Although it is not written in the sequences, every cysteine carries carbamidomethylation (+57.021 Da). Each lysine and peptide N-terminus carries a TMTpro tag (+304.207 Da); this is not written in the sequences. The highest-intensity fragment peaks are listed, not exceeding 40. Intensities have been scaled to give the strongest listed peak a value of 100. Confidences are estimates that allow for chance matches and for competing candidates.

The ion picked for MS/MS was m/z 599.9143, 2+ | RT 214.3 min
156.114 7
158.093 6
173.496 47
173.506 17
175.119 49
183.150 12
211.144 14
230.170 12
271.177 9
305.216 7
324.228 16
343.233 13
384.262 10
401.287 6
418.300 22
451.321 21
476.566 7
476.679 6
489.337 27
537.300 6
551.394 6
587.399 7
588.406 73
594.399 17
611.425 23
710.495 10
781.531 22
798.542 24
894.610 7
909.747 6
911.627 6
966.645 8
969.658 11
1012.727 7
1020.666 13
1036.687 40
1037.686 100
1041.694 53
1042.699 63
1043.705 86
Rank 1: LAVLPLIR [moderate, 70%] / LAVPLLIR [very low, 25%]
The order of two neighbouring residues is in doubt.
Neutral mass: 1197.814 Da
Labelled peaks, assuming the first:
175.119 → y(1)
401.287 → y(3)
611.425 → y(5)
710.495 → y(6)
781.531 → y(7)
418.300 → b(1)
489.337 → b(2)
588.406 → b(3)
798.542 → b(5)
911.627 → b(6)
158.093 → y(1)-NH3
271.177 → y(2)-NH3
384.262 → y(3)-NH3
594.399 → y(5)-NH3
324.228 → int LPL
305.216 → whole tag

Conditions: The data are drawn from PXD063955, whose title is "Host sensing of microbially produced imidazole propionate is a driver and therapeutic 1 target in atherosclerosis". The specimen is from Mus musculus. The protease here was trypsin. Fragmentation: HCD; instrument: Orbitrap Fusion.